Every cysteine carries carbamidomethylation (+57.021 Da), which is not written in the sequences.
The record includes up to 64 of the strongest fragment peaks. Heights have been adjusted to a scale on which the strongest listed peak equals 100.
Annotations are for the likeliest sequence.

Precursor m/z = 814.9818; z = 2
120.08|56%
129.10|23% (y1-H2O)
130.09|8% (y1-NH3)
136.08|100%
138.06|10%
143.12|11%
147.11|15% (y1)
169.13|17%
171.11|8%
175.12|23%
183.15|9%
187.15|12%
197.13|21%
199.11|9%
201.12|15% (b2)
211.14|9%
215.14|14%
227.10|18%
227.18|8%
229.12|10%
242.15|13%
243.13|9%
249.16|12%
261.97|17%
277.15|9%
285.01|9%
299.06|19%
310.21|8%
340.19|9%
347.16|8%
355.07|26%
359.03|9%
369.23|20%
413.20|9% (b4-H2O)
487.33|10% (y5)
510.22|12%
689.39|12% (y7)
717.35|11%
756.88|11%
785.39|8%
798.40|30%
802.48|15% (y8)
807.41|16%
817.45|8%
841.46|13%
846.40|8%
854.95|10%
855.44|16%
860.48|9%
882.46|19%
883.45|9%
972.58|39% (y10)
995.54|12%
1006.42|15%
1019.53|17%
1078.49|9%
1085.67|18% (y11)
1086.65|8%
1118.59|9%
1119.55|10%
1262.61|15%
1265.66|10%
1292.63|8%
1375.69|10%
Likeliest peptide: LSETLLGILSDGLGLK
Match confidence: 90%
Molecular formula: C73H129N17O24
Calculated monoisotopic mass: 1627.9396 Da
Precursor error: +5.8 ppm
Bonds covered: 7 of 15
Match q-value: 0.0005
Precursor neutral mass: 1627.949 Da

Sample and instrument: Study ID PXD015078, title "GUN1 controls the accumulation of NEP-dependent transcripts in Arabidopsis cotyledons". Taxon: Arabidopsis thaliana. The sample: strain: Col-0; genotype: wild type; material: seedlings (cotyledons); treatment: none (no lincomycin); time: 6 days after sowing; extract: soluble protein fraction. The digest was prepared with trypsin. These spectra were measured on Q Exactive.